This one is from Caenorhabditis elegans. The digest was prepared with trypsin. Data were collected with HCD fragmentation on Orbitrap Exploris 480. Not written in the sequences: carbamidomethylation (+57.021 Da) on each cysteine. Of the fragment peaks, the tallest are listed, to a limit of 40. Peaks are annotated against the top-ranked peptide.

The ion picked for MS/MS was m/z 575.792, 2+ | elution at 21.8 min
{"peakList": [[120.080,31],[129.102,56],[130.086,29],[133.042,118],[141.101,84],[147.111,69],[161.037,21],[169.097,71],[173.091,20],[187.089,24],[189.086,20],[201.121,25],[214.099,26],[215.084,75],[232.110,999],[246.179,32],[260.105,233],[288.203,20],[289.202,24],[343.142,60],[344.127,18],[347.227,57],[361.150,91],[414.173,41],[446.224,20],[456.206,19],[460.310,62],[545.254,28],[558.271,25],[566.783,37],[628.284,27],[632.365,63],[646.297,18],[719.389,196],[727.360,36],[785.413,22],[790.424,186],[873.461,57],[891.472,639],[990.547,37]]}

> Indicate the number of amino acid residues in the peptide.
Residues: 11.

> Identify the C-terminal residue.
K = lysine.

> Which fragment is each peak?
y1-H2O = 129.10; y1-NH3 = 130.09; a1 = 133.04; y1 = 147.11; TA internal = 173.09; VT internal = 201.12; a2 = 232.11; y2 = 246.18; b2 = 260.11; b3-H2O = 343.14; y3 = 347.23; b3 = 361.15; b4-H2O = 414.17; y4 = 460.31; precursor-H2O 2+ = 566.78; y7 = 719.39; y8 = 790.42; y9-H2O = 873.46; y9 = 891.47; y10 = 990.55

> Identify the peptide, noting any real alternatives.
{"CVTASGDLTVK": "confident"}